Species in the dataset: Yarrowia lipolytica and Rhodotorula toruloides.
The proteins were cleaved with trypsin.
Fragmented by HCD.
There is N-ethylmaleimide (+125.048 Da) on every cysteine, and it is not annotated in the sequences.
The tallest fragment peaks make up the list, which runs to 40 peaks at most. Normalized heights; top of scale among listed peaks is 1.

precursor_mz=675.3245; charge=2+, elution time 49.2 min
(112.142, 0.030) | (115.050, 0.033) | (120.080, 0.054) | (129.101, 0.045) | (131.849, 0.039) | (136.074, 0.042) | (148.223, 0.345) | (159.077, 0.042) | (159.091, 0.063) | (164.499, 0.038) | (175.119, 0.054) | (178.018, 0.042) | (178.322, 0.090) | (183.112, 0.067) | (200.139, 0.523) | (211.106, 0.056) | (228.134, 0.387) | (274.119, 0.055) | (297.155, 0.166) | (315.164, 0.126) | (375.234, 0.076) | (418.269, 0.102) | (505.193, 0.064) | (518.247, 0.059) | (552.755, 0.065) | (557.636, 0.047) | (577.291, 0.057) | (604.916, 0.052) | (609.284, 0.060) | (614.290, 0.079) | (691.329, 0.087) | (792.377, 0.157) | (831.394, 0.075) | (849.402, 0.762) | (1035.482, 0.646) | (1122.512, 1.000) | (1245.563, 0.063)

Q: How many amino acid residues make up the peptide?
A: A total of 12 residues.

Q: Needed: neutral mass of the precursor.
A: By the relation M = (m/z − 1.00728) × 2, M is 1348.634 Da.

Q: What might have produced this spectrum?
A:
1) NLSWGTNSDSLR - 99%

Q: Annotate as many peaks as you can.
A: 175.119 = y1, 375.234 = y3, 577.291 = y5, 691.329 = y6, 792.377 = y7, 849.402 = y8, 1035.482 = y9, 518.247 = y9++, 1122.512 = y10, 228.134 = b2, 315.164 = b3, 831.394 = y8-H2O, 552.755 = y10-H2O++, 211.106 = b2-NH3, 297.155 = b3-H2O, 200.139 = a2, 159.077 = internal-GT, 274.119 = internal-SW, 159.091 = imm W

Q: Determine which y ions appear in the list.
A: y1, y3, y5, y6, y7, y8, y9 and y10.

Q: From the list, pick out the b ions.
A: b2 and b3.